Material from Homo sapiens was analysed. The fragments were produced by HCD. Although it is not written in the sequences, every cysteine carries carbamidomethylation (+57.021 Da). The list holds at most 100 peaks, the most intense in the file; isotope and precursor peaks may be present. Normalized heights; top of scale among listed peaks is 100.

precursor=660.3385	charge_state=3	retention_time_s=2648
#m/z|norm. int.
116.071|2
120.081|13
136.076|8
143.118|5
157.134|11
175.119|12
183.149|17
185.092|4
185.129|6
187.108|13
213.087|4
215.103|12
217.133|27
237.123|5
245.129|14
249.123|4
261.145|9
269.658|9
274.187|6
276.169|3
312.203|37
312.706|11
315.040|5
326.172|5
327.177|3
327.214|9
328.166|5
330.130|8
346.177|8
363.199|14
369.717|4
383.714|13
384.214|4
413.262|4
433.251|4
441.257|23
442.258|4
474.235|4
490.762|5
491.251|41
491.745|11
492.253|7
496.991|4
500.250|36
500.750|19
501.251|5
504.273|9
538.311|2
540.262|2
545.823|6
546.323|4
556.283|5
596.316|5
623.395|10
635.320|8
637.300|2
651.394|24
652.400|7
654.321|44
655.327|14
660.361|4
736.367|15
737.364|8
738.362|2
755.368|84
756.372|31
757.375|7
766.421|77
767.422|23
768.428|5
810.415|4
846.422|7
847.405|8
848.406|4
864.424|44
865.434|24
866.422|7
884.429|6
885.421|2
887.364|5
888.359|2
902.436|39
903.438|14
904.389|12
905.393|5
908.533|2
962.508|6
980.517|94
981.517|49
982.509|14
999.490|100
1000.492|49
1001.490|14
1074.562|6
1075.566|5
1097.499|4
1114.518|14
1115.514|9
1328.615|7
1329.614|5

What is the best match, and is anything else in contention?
{"[Acetyl]-KRNPIDVDPFTYQSTR": 0.99}

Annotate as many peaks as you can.
  120.081 imm(F)
  136.076 imm(Y)
  143.118 a1
  175.119 y1
  185.092 DP-CO internal
  187.108 DV-CO internal
  213.087 DP internal
  215.103 DV internal
  217.133 PF-CO internal
  245.129 PF internal
  249.123 FT internal
  261.145 b4-NH3++
  269.658 b4++
  276.169 y2
  326.172 PID internal
  327.214 b2
  328.166 PFT-H2O internal
  330.130 DVD internal
  346.177 PFT internal
  363.199 y3
  383.714 b6++
  384.214 b6++ isotope
  413.262 a3
  433.251 b7++
  441.257 b3
  442.258 b3 isotope
  474.235 y4-NH3
  490.762 b8++
  500.250 y8++
  500.750 y8++ isotope
  501.251 y8++ 2nd isotope
  538.311 b4
  623.395 a5
  637.300 y5-NH3
  651.394 b5
  652.400 b5 isotope
  654.321 y5
  655.327 y5 isotope
  736.367 b12-NH3++
  755.368 y6
  756.372 y6 isotope
  757.375 y6 2nd isotope
  766.421 b6
  767.422 b6 isotope
  768.428 b6 2nd isotope
  884.429 y7-H2O
  902.436 y7
  903.438 y7 isotope
  962.508 b8-H2O
  980.517 b8
  981.517 b8 isotope
  999.490 y8
  1000.492 y8 isotope
  1001.490 y8 2nd isotope
  1097.499 y9-NH3
  1114.518 y9
  1115.514 y9 isotope
  1328.615 y11
  1329.614 y11 isotope

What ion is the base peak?
It is y8 at m/z 999.490: the last 8 residues (PFTYQSTR), charge 1+.